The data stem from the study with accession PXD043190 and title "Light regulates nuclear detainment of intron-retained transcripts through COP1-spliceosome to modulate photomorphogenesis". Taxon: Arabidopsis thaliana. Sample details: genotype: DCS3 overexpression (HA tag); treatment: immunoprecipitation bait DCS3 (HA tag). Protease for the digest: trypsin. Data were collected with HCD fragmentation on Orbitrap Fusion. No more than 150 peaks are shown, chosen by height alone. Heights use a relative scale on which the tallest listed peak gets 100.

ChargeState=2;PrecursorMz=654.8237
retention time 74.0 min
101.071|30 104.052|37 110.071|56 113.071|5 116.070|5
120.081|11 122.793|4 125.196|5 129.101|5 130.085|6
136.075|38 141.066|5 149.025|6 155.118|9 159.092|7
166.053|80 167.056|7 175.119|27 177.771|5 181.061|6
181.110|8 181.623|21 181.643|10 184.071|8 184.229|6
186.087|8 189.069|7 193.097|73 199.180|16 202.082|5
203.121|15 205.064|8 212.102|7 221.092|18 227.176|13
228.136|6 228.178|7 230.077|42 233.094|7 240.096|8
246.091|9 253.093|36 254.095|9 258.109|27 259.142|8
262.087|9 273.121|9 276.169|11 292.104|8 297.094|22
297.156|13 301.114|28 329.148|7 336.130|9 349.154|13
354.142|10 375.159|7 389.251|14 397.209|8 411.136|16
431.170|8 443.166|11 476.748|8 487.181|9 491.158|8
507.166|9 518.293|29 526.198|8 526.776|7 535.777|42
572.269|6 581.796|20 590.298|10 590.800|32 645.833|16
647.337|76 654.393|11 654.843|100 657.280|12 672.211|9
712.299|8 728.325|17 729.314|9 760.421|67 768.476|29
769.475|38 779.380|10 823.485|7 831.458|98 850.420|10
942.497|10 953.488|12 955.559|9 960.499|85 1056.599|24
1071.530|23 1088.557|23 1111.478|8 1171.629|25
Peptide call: GYQEAIEEITR, probability 99%
Modifications: none
Formula: C56H89N15O21
Monoisotopic mass: 1307.6357 Da
Explained intensity: 37%
Bond coverage: 9 of 10
Observed mass: 1307.633 Da
Annotation:
y1 +R	175.119
y2 +T	276.169
y3 +I	389.251
y4 +E	518.293
y5 +E	647.337
y6 +I	760.421
y7 +A	831.458
y8 +E	960.499
y9 +Q	1088.557
b2 +GY	221.092
b3 +Q	349.154
y2-NH3	259.142
y8-H2O	942.497
y9-NH3	1071.530
y9-H2O++	535.777
a2	193.097
int. QEA	329.148
imm(Q)	101.071
imm(Y)	136.075